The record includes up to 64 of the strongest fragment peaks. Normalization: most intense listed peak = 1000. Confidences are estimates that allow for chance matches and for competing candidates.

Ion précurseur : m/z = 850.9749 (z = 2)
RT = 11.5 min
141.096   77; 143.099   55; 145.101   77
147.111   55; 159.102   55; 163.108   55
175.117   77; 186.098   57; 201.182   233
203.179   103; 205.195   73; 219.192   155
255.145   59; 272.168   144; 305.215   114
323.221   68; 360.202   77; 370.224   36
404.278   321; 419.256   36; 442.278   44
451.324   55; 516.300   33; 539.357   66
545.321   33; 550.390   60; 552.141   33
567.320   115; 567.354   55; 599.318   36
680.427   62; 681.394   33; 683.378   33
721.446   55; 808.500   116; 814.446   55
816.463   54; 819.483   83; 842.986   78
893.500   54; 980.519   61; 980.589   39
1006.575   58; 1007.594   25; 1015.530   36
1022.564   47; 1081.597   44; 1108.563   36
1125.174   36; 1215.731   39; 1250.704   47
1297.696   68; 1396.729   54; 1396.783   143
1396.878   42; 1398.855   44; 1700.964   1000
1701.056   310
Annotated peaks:
- tag ion, 305.215
- b1, 404.278
- y1, 451.324
- a2, 539.357
- y2, 550.390
- b2, 567.354
- b3, 680.427
- y4, 721.446
- b4, 808.500
- y6, 893.500
- b6, 980.519
- y9, 1297.696
Matches: {"(itraq8)-VYIQGDGNVK(itraq8)": 0.99}
Formula: C62[13C]14H125N19[15N]2O22 | Precursor error: -21.5 ppm | Explained intensity: 21% | Bonds covered: 7 of 9 | Precursor neutral mass: 1699.935 Da

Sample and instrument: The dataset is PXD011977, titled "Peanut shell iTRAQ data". Sample origin: Arachis hypogaea. Recorded for this sample: run type: fraction series; material: shell; extract: high-pH reversed-phase peptide fraction; itraq channels: mixed treatment conditions. Cleaved with trypsin. The instrument used was TripleTOF 5600.